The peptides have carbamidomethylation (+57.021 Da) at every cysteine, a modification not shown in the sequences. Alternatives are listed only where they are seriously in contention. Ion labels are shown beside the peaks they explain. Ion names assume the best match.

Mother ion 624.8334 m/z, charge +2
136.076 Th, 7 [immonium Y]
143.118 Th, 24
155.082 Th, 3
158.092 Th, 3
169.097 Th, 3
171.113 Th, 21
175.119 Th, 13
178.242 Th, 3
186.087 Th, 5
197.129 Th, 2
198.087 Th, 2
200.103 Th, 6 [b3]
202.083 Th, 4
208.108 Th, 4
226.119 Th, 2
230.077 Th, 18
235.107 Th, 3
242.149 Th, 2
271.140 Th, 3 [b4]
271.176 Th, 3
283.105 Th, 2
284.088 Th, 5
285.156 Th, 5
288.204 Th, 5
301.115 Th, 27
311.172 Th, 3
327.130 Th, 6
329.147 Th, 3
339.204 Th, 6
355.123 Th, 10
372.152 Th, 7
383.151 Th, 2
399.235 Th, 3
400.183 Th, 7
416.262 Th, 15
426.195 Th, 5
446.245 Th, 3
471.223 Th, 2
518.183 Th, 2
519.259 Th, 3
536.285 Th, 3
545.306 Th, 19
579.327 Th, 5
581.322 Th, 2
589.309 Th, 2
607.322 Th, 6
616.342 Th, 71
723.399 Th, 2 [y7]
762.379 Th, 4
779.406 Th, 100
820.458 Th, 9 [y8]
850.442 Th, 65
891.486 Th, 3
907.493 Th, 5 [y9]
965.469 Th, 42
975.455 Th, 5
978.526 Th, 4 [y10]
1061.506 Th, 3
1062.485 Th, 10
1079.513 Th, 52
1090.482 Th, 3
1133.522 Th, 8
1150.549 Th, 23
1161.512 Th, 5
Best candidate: GAAAASPAAGLTYK - fair
Precursor neutral mass: 1247.652 Da

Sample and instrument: Taxonomy: Moorella thermoacetica ATCC 39073. Proteolysis was carried out with trypsin. Run on Orbitrap Fusion Lumos, fragmented with HCD.